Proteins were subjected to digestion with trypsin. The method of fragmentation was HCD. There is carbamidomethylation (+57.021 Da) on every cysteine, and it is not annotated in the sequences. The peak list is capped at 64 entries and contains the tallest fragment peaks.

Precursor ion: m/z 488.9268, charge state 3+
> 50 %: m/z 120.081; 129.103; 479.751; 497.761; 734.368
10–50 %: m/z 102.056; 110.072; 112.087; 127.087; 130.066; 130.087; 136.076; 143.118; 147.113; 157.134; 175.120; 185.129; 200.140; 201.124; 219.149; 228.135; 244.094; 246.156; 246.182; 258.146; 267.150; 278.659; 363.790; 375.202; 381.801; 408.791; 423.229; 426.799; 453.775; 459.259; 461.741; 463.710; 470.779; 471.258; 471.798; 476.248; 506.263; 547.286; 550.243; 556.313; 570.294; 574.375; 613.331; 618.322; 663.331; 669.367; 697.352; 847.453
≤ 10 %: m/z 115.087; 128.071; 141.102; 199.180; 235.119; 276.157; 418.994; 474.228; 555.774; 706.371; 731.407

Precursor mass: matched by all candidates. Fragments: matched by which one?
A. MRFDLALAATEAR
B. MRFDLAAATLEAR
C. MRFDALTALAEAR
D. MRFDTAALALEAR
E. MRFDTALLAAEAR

Candidate A: MRFDLALAATEAR. Per candidate, the matched b and y ions number 11 for A, 7 for B, 6 for C, 4 for D and 4 for E.

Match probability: 0.99
Peak assignments:
- 175.120: y1
- 246.156: y2
- 375.202: y3
- 476.248: y4
- 547.286: y5
- 618.322: y6
- 731.407: y7
- 550.243: b4
- 663.331: b5
- 734.368: b6
- 847.453: b7
- 706.371: a6
- 102.056: imm(E)
- 112.087: imm(R-NH3)
- 120.081: imm(F)